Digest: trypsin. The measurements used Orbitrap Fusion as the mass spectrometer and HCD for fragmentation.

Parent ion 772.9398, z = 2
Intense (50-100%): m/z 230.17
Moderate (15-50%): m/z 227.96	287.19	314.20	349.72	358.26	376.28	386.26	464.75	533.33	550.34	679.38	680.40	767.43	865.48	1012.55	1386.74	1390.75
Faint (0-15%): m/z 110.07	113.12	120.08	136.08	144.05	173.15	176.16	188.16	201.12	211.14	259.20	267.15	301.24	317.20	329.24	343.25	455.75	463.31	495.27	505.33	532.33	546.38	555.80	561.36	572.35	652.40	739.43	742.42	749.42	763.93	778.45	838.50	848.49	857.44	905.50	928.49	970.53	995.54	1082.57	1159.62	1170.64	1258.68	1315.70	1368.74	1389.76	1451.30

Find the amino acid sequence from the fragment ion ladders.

The precursor ion (m/z 772.9398, charge 2+) has a neutral mass of 1543.865 Da.

y series, read from the C-terminus, starting from water plus a proton (19.018):
y1 376.28: +357.26 = K(+229.16)
y2 463.31: +87.03 = S
y3 550.34: +87.03 = S
y4 679.38: +129.04 = E
y5 778.45: +99.07 = V
y6 865.48: +87.03 = S
y7 1012.55: +147.07 = F
y8 1159.62: +147.07 = F
y9 1258.68: +99.06 = V
Last y ion to MH+: 286.19 = G with the terminal +229.16

Stepping through the b ions from the N-terminus, beginning from a proton (1.007):
b1 287.19: +286.18 = G with the terminal +229.16
b2 386.26: +99.07 = V
b3 533.33: +147.07 = F
b4 680.40: +147.07 = F
b5 767.43: +87.03 = S
b7 995.54: +228.11 = a gap that fits D + L/I, or E + V, or M + P (order open)
b8 1082.57: +87.03 = S
The last b ion falls 444.29 short of MH+ minus water, which corresponds to a gap that fits K(+229.16) + S (order open)

For the matched peptide, (tmt)-GVFFSVESSK(tmt), the calculated mass is 1543.865 Da.

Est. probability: 99%
Identified fragments:
imm F 120.08
intact tag 230.17
a1+ 259.20
b1+ 287.19
a2+ 358.26
y1+ 376.28
b2+ 386.26
y2+ 463.31
a3+ 505.33
y3-H2O+ 532.33
b3+ 533.33
y3+ 550.34
a4+ 652.40
y4+ 679.38
b4+ 680.40
a5+ 739.43
b5-H2O+ 749.42
precursor-H2O++ 763.93
b5+ 767.43
y5+ 778.45
b6-H2O+ 848.49
y6+ 865.48
b7+ 995.54
y7+ 1012.55
b8+ 1082.57
y8+ 1159.62
y9+ 1258.68